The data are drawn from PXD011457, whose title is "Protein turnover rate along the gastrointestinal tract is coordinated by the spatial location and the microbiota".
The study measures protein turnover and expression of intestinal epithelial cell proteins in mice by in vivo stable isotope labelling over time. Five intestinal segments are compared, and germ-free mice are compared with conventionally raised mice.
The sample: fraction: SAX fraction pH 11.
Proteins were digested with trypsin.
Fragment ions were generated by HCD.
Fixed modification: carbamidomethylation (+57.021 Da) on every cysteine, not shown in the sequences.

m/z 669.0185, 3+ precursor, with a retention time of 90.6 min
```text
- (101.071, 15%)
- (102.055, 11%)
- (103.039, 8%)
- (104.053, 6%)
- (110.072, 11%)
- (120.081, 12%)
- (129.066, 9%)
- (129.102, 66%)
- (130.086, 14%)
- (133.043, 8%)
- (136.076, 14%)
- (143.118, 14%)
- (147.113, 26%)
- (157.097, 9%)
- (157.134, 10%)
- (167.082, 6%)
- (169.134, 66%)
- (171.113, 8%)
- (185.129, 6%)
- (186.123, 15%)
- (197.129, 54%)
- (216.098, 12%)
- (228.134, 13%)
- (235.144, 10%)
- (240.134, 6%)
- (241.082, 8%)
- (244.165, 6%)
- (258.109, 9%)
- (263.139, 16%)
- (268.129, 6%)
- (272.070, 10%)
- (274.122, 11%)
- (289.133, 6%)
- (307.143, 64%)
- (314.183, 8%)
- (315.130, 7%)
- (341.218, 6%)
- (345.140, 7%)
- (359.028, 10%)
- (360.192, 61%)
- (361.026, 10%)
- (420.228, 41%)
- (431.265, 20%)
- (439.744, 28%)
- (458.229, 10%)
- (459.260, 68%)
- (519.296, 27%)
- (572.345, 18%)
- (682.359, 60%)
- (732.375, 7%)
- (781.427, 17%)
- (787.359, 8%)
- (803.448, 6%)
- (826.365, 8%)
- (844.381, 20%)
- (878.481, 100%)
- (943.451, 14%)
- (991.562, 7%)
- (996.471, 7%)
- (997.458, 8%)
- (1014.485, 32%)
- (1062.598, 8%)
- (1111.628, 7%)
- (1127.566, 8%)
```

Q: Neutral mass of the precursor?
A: Multiplying (m/z − 1.00728) by 3 gives a neutral mass of 2004.034 Da.

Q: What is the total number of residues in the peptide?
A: It contains 18 residues.

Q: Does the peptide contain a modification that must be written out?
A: None to report.

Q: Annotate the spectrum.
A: 101.071 imm. Q, 102.055 imm. E, 129.102 y(1)-H2O, 130.086 y(1)-NH3, 133.043 imm. C(cam), 136.076 imm. Y, 143.118 internal VA-CO, 147.113 y(1), 157.097 internal GV, 157.134 internal AL-CO, 169.134 internal PV-CO, 171.113 internal VA, 185.129 internal AL, 186.123 b(2), 197.129 internal PV, 216.098 internal SQ, 228.134 internal GVA, 235.144 internal VY-CO, 258.109 internal QE, 263.139 internal VY, 274.122 internal IC, 289.133 y(2)-H2O, 307.143 y(2), 314.183 b(3), 315.130 internal QEG, 341.218 internal GVAL, 345.140 internal QES, 360.192 internal PVY, 420.228 y(3), 439.744 y(7)++, 459.260 internal PVYV, 519.296 y(4), 572.345 internal PVYVI, 682.359 y(5), 732.375 internal PVYVIC, 781.427 y(6), 787.359 b(7), 826.365 b(8)-H2O, 844.381 b(8), 878.481 y(7), 943.451 b(9), 991.562 y(8), 996.471 b(10)-H2O, 997.458 b(10)-NH3, 1014.485 b(10), 1062.598 y(9), 1127.566 b(11)

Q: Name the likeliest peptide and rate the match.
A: GKQESQEGVALPVYVICK
Certainty: 0.99

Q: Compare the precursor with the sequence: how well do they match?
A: Calculation gives m/z 669.0189, hence an error of -0.7 ppm.